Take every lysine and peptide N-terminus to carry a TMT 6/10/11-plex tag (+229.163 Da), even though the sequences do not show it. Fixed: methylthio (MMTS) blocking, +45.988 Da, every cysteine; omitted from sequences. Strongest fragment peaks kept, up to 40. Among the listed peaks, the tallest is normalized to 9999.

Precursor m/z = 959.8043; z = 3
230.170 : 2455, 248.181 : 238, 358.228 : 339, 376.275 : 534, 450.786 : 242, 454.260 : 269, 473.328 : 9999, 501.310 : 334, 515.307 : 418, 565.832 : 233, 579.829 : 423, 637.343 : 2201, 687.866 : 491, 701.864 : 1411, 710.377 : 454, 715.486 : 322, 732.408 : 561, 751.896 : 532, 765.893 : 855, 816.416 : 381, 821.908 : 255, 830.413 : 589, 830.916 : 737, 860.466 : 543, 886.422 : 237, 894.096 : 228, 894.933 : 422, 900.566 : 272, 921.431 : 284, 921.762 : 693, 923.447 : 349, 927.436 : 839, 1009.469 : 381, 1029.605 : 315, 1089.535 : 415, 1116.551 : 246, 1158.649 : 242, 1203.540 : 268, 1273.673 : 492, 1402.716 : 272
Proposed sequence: QKANEEDEQEEGGDGASGDPK
Assignment confidence: 0.99
Modified residues: only the fixed ones; Formula: C109[13C]12H192N29[15N]3O48; Explained intensity: 82%; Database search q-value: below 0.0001; Protein: 28 kDa heat- and acid-stable phosphoprotein (Pdap1, Q3UHX2); Species: Mus musculus
Matched peaks:
473.328,y2
230.170,cleaved tag
637.343,b7++
701.864,b8++
765.893,b9++
830.916,b10++ M+1
830.413,b10++
732.408,y5
860.466,y7
376.275,y1
1273.673,b7
579.829,b6++
894.933,b11++
515.307,b5++
1089.535,y10
1009.469,b14++
923.447,b12++
358.228,b1
715.486,b2
1029.605,b5
900.566,b4
1402.716,b8
821.908,b10-NH3++
1158.649,b6
450.786,b4++
886.422,b11-NH3++

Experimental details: The sample derives from Mus musculus. The sample: strain: C57BL/6J; material: quadriceps muscle; extract: TiO2 phosphopeptide enrichment (acetyl-lysine flow-through); sex: female; mixed groups: young, aged, aged + Corylin, pooled reference. Proteolysis: trypsin. The instrument was Orbitrap Fusion Lumos.